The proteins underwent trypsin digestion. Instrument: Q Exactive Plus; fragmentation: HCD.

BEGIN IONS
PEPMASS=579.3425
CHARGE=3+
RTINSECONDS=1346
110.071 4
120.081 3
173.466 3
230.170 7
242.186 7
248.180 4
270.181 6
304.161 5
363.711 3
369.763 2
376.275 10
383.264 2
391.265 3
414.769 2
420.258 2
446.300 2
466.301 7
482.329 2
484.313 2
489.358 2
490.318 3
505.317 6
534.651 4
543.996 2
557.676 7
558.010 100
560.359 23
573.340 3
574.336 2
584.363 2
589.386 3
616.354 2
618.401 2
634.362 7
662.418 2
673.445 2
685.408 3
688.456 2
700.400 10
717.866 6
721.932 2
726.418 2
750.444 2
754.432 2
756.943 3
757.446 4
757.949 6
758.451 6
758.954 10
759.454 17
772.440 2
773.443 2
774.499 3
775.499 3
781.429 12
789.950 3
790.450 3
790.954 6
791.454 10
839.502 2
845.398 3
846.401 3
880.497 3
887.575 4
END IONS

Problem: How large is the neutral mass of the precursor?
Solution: Applying (m/z − 1.00728) × 3 yields 1735.006 Da.

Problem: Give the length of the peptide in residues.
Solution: 10 amino acid residues.

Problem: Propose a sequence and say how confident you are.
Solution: (+229.16)-LRPM(+15.99)LVFEEK(+229.16)
Certainty: 99%
Could also be: none found

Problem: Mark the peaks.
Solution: parent-CH4SO+++ at 558.010, y4 at 781.429, y1 at 376.275, y3 at 634.362, intact tag at 230.170, y2 at 505.317, imm F at 120.081, y5 at 880.497, parent-H2O+++ at 573.340, b4-NH3++ at 363.711, b8++ at 616.354, b4-NH3 at 726.418, b5-NH3 at 839.502, b2-NH3 at 482.329

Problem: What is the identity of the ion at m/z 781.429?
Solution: m/z 781.429 represents y4, namely the last 4 residues (FEEK), charge 1+.

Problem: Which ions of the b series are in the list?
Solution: b8.

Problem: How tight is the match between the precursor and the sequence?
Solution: Since the calculated m/z is 579.3442, the error works out to -3.0 ppm.

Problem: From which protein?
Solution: 4-aminobutyrate aminotransferase (CTHT_0025770, G0S677, Chaetomium thermophilum), residues 481 to 490.